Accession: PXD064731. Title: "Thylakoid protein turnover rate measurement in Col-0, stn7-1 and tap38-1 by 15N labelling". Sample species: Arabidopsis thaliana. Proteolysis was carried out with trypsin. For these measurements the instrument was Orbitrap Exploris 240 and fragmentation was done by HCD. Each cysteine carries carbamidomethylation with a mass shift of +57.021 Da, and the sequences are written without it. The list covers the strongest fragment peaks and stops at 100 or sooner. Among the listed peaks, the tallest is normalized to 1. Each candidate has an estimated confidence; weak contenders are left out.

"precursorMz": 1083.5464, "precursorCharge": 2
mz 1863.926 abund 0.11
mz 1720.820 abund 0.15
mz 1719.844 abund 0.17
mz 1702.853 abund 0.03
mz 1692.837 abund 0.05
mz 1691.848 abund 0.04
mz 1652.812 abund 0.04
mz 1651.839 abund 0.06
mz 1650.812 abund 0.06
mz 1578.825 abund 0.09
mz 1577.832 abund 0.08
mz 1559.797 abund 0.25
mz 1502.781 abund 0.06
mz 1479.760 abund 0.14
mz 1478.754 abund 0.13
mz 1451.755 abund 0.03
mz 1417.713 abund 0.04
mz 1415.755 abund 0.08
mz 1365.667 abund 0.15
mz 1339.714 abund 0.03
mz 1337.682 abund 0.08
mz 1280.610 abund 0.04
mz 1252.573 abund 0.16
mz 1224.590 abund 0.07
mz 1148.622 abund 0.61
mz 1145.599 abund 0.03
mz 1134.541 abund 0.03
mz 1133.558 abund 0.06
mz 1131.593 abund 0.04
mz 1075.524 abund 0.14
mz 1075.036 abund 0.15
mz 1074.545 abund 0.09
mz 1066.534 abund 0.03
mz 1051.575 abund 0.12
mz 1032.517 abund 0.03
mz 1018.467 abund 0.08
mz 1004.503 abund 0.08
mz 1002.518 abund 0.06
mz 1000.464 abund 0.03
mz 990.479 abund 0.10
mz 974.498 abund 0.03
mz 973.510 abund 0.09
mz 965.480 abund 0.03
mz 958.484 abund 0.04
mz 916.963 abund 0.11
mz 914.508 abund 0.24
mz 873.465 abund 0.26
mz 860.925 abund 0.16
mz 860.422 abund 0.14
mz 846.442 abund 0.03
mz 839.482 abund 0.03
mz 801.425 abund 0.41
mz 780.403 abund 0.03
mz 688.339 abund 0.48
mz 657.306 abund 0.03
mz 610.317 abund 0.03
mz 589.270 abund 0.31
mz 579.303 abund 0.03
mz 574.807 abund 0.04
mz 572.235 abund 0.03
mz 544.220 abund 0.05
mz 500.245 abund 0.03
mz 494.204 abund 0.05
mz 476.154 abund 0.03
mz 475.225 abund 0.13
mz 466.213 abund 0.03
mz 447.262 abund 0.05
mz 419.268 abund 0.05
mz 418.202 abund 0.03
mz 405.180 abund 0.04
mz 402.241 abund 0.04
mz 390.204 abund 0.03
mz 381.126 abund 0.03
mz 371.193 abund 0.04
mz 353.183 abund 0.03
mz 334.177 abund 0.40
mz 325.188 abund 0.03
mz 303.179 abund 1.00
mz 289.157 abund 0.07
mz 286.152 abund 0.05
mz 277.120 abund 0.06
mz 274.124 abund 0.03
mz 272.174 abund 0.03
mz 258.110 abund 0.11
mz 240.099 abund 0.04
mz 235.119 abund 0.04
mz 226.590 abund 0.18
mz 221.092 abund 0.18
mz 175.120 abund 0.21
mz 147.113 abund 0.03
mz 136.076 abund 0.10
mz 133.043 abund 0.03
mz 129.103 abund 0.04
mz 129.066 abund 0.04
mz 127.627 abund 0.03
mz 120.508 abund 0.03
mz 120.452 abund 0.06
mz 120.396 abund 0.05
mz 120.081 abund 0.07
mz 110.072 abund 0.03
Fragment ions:
110.07  imm(H)
133.04  imm(C(cam))
136.08  imm(Y)
175.12  y1
221.09  b2
235.12  internal-PH
274.12  internal-LC
286.15  y2-NH3
303.18  y2
334.18  b3
418.20  y3
419.27  a4
447.26  b4
475.23  y4
574.81  y10++
589.27  y5
688.34  y6
780.40  y15++
801.43  y7
846.44  b16++
860.42  y16++
860.93  y16++ M+1
914.51  y8
916.96  y17++
973.51  y18++
990.48  a10
1000.46  b10-H2O
1018.47  b10
1051.58  y9
1074.55  precursor-H2O++
1075.04  precursor-NH3++
1131.59  y10-NH3
1148.62  y10
1224.59  a12
1252.57  b12
1365.67  b13
1415.76  y13
1478.75  b14
1479.76  b14 M+1
1502.78  y14
1559.80  y15
1577.83  b15
1578.83  b15 M+1
1691.85  b16
1692.84  b16 M+1
1719.84  y16
1863.93  b18
Assignment: YGLLCGSD[-18.0106]GLPHLIVNGDQR, 85%
Elemental formula: C94H148N28O29S
Precursor mass error: +4.4 ppm
Bonds covered: 16 of 19
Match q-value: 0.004
Observed mass: 2165.078 Da